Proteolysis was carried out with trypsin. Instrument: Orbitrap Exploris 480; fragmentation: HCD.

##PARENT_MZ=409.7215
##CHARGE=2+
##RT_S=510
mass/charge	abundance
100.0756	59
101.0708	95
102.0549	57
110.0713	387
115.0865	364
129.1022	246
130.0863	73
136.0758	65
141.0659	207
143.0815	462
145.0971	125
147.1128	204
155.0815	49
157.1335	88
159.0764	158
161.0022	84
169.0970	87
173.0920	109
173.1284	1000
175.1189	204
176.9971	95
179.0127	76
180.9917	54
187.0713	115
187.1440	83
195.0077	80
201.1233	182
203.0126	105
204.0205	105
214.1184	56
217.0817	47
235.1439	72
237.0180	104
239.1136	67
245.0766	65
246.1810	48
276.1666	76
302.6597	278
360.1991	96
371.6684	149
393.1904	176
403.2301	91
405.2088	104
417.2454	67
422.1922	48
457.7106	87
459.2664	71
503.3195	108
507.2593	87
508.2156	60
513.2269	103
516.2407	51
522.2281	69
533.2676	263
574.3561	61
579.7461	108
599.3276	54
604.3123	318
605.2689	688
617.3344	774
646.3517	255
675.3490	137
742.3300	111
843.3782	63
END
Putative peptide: ATLQETR
P(correct): 0.90
Alternative assignments: none
Modifications: none
Calculated mass: 817.4294 Da
Bond coverage: 5 of 6
Assigned peaks: 101.0708 [immonium Q], 102.0549 [immonium E], 145.0971 [a2], 155.0815 [b2-H2O], 173.0920 [b2], 175.1189 [y1], 276.1666 [y2], 405.2088 [y3], 516.2407 [y4-NH3], 533.2676 [y4], 646.3517 [y5]